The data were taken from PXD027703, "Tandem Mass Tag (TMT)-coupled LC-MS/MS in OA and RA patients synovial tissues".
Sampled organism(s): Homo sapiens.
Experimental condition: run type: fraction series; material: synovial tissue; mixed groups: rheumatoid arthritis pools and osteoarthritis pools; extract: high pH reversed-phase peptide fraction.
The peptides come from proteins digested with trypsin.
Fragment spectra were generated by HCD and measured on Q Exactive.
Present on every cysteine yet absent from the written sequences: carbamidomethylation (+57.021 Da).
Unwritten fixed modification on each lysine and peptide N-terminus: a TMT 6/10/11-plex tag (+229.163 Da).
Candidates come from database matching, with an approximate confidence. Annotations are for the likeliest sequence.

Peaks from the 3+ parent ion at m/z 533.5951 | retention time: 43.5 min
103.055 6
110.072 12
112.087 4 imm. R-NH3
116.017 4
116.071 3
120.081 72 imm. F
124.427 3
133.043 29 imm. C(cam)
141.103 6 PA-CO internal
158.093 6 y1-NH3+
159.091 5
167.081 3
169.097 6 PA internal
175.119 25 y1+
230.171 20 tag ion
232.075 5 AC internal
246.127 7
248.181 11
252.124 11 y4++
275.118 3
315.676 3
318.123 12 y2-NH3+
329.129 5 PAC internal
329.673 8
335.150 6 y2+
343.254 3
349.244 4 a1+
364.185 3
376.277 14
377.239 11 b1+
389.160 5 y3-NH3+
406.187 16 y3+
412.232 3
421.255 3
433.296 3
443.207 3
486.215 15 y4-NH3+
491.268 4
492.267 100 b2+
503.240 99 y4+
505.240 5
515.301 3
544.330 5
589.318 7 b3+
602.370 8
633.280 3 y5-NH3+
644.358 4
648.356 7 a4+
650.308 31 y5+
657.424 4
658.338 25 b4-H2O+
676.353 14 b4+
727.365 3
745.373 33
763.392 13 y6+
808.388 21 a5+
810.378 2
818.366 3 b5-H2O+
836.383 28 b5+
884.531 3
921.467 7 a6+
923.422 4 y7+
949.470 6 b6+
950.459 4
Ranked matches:
  FDPSCLFPACR (confidence 99%)
Modified residues: only the fixed ones
Calculated mass: 1597.7584 Da
Error: +3.2 ppm
Backbone bonds with an ion: 10 of 10
From protein: Carbonic anhydrase 3 (CA3, P07451)
Protein positions: 178-188
Observed mass: 1597.763 Da